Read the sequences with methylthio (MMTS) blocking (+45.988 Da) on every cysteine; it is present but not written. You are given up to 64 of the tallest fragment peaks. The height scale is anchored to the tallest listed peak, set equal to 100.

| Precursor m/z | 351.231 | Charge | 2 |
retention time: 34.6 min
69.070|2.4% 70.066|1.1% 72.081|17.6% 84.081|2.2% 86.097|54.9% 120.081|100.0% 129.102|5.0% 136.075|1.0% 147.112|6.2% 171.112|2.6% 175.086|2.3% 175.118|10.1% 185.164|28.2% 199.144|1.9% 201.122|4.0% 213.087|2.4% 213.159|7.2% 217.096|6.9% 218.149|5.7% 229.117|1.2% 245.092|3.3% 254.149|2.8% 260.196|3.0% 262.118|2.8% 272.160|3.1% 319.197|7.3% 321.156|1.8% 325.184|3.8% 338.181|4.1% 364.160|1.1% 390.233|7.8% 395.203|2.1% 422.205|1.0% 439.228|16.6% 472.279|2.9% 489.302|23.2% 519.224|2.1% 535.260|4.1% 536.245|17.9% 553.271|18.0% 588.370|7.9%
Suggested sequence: IVVATAK (0.99)
Elemental formula: C32H60N8O9; Monoisotopic mass: 700.4483 Da; Intensity explained: 48%; Cleavages seen: 6 of 6; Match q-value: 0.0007; From protein: Multifunctional protein URA2 (URA2, P07259); Protein positions: 1229-1235; Taxon: Saccharomyces cerevisiae
Fragment assignments: Imm-L/I at 86.10, a2 at 185.16, y5 at 489.30, Imm-V at 72.08, y6 at 588.37, y4 at 390.23, y3 at 319.20, b2 at 213.16, y1 at 147.11, y2 at 218.15, y1-H2O at 129.10, y2-NH3 at 201.12, internal VAT at 272.16, y5-NH3 at 472.28, internal VAT-H2O at 254.15, internal VA at 171.11, Imm-K-NH3 at 84.08, internal VV at 199.14

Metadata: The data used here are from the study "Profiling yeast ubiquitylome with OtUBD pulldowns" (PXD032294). Sample: Saccharomyces cerevisiae. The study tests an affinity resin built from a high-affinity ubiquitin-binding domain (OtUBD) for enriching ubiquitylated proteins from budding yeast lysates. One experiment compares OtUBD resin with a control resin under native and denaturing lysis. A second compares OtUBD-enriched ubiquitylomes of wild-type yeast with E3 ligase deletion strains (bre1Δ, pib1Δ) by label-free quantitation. Sample details: material: whole cell lysate, affinity pulldown eluate; medium: YPD; time: mid-exponential phase. Proteolysis was carried out with trypsin. Tandem mass spectra were obtained on Q Exactive.